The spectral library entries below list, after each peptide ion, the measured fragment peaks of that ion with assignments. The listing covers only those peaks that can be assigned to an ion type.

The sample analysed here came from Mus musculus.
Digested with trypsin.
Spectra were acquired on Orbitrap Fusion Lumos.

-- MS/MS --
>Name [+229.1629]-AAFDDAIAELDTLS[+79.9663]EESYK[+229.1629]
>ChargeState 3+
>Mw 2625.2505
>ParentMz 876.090
mz 120.081 | int 312 | label immonium F
mz 201.087 | int 123 | label internal AE
mz 230.170 | int 352 | label cleaved tag
mz 273.212 | int 70 | label a1
mz 376.275 | int 548 | label y1
mz 539.338 | int 232 | label y2
mz 626.370 | int 384 | label y3
mz 634.339 | int 112 | label b4
mz 749.366 | int 471 | label b5
mz 755.413 | int 218 | label y4
mz 820.403 | int 999 | label b6
mz 884.455 | int 102 | label y5
mz 905.493 | int 67 | label a7
mz 933.486 | int 458 | label b7
mz 953.477 | int 271 | label y6-H3PO4
mz 1004.523 | int 293 | label b8
mz 1051.453 | int 69 | label y6
mz 1066.560 | int 149 | label y7-H3PO4
mz 1133.566 | int 354 | label b9
mz 1167.607 | int 100 | label y8-H3PO4
mz 1246.648 | int 76 | label b10
mz 1282.633 | int 137 | label y9-H3PO4
mz 1361.677 | int 80 | label b11
Est. probability: 0.99

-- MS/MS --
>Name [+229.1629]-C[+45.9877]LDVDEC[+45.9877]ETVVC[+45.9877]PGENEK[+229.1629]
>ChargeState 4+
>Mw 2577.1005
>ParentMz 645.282
mz 102.055 | int 352 | label immonium E
mz 230.170 | int 992 | label cleaved tag
mz 284.124 | int 237 | label internal PGE
mz 376.275 | int 999 | label y1
mz 451.742 | int 557 | label y6++
mz 505.318 | int 231 | label y2
mz 526.240 | int 172 | label y7++
mz 602.334 | int 189 | label y3-NH3
mz 607.278 | int 540 | label b3
mz 619.362 | int 504 | label y3
mz 706.346 | int 354 | label b4
mz 805.425 | int 207 | label y5
mz 821.373 | int 661 | label b5
mz 902.477 | int 298 | label y6
mz 950.415 | int 649 | label b6
mz 1099.412 | int 178 | label b7
Est. probability: 0.99

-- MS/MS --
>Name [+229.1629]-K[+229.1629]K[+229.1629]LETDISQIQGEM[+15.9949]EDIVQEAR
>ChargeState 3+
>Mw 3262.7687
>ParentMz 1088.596
mz 175.119 | int 101 | label y1
mz 230.170 | int 162 | label cleaved tag
mz 246.156 | int 190 | label y2
mz 472.846 | int 58 | label b2++
mz 503.257 | int 82 | label y4
mz 593.910 | int 111 | label b4++
mz 602.326 | int 77 | label y5
mz 701.947 | int 999 | label b6++
mz 715.410 | int 286 | label y6
mz 758.489 | int 117 | label b7++
mz 793.000 | int 102 | label b8-H2O++
mz 802.006 | int 210 | label b8++
mz 830.437 | int 106 | label y7
mz 857.029 | int 94 | label b9-H2O++
mz 866.034 | int 433 | label b9++
mz 922.576 | int 162 | label b10++
mz 959.479 | int 79 | label y8
mz 986.605 | int 164 | label b11++
mz 1042.516 | int 118 | label y9-CH4SO
mz 1067.263 | int 222 | label parent-CH4SO+++
mz 1079.637 | int 68 | label b13++
mz 1082.927 | int 83 | label parent-NH3+++
mz 1228.579 | int 240 | label y11-CH4SO
mz 1292.577 | int 79 | label y11
mz 1356.638 | int 169 | label y12-CH4SO
mz 1402.886 | int 96 | label b6
mz 1469.721 | int 79 | label y13-CH4SO
mz 1797.892 | int 68 | label y16-CH4SO
Est. probability: 0.99